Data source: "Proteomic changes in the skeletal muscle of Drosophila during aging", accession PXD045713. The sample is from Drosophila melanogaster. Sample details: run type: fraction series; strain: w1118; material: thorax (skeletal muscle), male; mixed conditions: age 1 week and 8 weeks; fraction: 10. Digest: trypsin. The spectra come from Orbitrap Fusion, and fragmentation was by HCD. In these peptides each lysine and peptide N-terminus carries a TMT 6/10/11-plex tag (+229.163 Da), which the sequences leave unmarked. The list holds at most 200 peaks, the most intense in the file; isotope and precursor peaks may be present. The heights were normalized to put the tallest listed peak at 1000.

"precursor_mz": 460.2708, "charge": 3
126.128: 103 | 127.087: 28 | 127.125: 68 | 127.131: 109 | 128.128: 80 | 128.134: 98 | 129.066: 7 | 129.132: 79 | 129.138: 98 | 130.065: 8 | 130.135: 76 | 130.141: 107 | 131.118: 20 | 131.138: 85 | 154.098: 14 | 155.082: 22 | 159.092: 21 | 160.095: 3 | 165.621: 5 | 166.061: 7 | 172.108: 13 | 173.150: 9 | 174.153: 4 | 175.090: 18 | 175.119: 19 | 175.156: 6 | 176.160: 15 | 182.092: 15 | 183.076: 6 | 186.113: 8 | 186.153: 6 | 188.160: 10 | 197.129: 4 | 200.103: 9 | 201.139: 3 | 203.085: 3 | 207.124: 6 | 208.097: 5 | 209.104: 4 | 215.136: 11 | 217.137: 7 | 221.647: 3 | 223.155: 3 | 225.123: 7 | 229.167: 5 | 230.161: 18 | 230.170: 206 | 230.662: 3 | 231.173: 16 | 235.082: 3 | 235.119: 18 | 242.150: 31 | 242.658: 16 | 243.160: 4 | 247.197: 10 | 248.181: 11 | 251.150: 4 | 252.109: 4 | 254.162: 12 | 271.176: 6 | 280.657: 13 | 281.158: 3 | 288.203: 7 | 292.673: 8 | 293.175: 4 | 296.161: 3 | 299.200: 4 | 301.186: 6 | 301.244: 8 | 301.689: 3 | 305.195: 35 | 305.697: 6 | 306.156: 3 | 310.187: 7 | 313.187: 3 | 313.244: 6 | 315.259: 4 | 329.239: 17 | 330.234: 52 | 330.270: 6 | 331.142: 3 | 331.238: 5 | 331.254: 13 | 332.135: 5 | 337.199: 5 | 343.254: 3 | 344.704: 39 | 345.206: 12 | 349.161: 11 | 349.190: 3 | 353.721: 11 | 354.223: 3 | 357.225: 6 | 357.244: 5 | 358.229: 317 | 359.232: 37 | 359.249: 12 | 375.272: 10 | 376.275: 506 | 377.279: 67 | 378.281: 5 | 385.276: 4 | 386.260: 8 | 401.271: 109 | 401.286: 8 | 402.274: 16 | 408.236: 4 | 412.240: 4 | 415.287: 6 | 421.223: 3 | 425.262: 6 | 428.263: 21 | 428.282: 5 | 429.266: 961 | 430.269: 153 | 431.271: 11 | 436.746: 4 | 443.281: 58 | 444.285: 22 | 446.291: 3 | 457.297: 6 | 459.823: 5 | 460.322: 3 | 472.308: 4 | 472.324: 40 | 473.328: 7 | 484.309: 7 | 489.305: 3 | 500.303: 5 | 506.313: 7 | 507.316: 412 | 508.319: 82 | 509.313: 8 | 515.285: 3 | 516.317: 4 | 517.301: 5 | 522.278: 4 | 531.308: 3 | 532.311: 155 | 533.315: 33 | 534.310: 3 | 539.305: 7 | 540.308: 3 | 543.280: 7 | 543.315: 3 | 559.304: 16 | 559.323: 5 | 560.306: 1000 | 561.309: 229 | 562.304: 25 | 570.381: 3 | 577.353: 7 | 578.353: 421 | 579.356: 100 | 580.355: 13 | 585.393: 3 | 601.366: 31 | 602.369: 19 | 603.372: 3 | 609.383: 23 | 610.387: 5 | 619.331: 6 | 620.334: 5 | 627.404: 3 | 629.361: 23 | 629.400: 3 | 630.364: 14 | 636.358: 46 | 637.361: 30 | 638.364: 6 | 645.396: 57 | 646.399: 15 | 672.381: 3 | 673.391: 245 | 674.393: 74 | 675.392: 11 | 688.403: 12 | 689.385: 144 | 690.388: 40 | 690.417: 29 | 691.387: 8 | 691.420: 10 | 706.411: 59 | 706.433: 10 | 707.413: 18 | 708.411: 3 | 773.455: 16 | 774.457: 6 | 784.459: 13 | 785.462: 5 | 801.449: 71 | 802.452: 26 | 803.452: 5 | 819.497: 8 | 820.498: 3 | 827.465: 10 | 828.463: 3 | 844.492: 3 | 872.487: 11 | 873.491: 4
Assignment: QAMLQAMK [0.99]
Bond coverage: 7 of 7
Measured neutral mass: 1377.791 Da
Ion assignments: 126.13 (reporter); 127.13 (reporter); 127.13 (reporter); 128.13 (reporter); 128.13 (reporter); 129.13 (reporter); 129.14 (reporter); 130.14 (reporter); 130.14 (reporter); 131.14 (reporter); 172.11 (internal QA-CO); 175.09 (internal AM-CO); 200.10 (internal QA); 203.09 (internal AM); 230.17 (whole tag); 231.17 (whole tag 13C); 242.15 (internal LQ); 254.16 (y2++); 313.19 (internal LQA); 330.23 (a1+); 331.14 (internal QAM); 331.24 (a1+ 13C); 358.23 (b1+); 359.23 (b1+ 13C); 359.25 (y1-NH3+); 376.28 (y1+); 377.28 (y1+ 13C); 378.28 (y1+ 13C2); 401.27 (a2+); 402.27 (a2+ 13C); 412.24 (b2-NH3+); 429.27 (b2+); 430.27 (b2+ 13C); 431.27 (b2+ 13C2); 489.31 (y2-H2O+); 507.32 (y2+); 508.32 (y2+ 13C); 532.31 (a3+); 533.32 (a3+ 13C); 543.28 (b3-NH3+); 560.31 (b3+); 561.31 (b3+ 13C); 578.35 (y3+); 579.36 (y3+ 13C); 580.36 (y3+ 13C2); 645.40 (a4+); 646.40 (a4+ 13C); 673.39 (b4+); 674.39 (b4+ 13C); 675.39 (b4+ 13C2); 688.40 (y4-H2O+); 689.39 (y4-NH3+); 690.39 (y4-NH3+ 13C); 691.39 (y4-NH3+ 13C2); 706.41 (y4+); 707.41 (y4+ 13C); 708.41 (y4+ 13C2); 773.46 (a5+); 774.46 (a5+ 13C); 801.45 (b5+); 802.45 (b5+ 13C); 803.45 (b5+ 13C2); 819.50 (y5+); 820.50 (y5+ 13C); 844.49 (a6+); 872.49 (b6+); 873.49 (b6+ 13C)